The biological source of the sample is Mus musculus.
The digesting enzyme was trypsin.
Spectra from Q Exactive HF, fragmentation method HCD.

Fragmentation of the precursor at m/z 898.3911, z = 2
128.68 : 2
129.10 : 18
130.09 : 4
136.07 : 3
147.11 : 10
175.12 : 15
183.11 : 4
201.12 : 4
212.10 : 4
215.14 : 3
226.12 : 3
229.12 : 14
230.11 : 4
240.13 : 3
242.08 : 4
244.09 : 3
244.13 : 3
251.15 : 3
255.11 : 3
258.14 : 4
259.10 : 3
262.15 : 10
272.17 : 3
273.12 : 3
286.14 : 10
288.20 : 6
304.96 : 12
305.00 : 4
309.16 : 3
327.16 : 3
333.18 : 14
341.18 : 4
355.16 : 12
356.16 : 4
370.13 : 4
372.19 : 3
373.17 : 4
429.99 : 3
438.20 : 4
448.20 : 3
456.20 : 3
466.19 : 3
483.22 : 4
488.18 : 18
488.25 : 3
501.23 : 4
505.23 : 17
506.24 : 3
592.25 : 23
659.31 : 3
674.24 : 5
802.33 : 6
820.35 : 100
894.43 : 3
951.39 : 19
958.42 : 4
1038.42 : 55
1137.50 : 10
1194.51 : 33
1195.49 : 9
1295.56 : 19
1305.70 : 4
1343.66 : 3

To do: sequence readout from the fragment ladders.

The precursor has m/z 898.3911 and charge 2+, which gives a neutral mass of 1794.768 Da.

y ladder, read from the C-terminal end, beginning with water plus a proton (19.018):
y1 147.11: +128.09 = K
y ion 333.18: +186.07 = a gap that could be W, or A + D, or E + G
y ion 448.20: +115.02 = maybe D
y ion 505.23: +57.03 = G
y ion 592.25: +87.02 = S
y ion 820.35: +228.10 = a gap that could be D + L/I, or E + V, or M + P, or N + N
y ion 951.39: +131.04 = M
y ion 1038.42: +87.03 = S
y ion 1137.50: +99.08 = V
y ion 1194.51: +57.01 = G
y ion 1295.56: +101.05 = T
The whole peptide (MH+) lies 500.21 above the last y ion, matching an unread stretch

b series (read from the N-terminus; start 1.007, a proton):
b2 229.12: +228.11 = a gap that could be D + L/I, or E + V, or M + P
b3 286.14: +57.02 = G
b4 373.17: +87.03 = S
b5 501.23: +128.06 = Q

That gives <228.11>GSQTGVSM<228.10>SG<115.02><186.07>K; these steps do not settle the rest.

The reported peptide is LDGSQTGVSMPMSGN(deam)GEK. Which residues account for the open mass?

228.11 = LD (calculated 228.111)
228.10 = PM (calculated 228.093)
115.02 = N(deam) (calculated 115.027)
186.07 = GE (calculated 186.064)
The whole peptide comes to 1794.776 Da, against 1794.768 measured.

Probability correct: 99%
Peaks accounted for: 147.11 y1 +K; 333.18 y3 +GE; 448.20 y4 +N(deam); 505.23 y5 +G; 592.25 y6 +S; 820.35 y8 +PM; 951.39 y9 +M; 1038.42 y10 +S; 1137.50 y11 +V; 1194.51 y12 +G; 1295.56 y13 +T; 229.12 b2 +LD; 286.14 b3 +G; 373.17 b4 +S; 501.23 b5 +Q; 129.10 y1-H2O; 130.09 y1-NH3; 802.33 y8-H2O; 355.16 b4-H2O; 483.22 b5-H2O; 958.42 b10-H2O; 201.12 a2; 258.14 a3; 212.10 QT-H2O internal; 226.12 GVS-H2O internal; 230.11 QT internal; 244.13 GVS internal; 255.11 GSQ-H2O internal; 273.12 GSQ internal; 488.18 PMSGN(deam) internal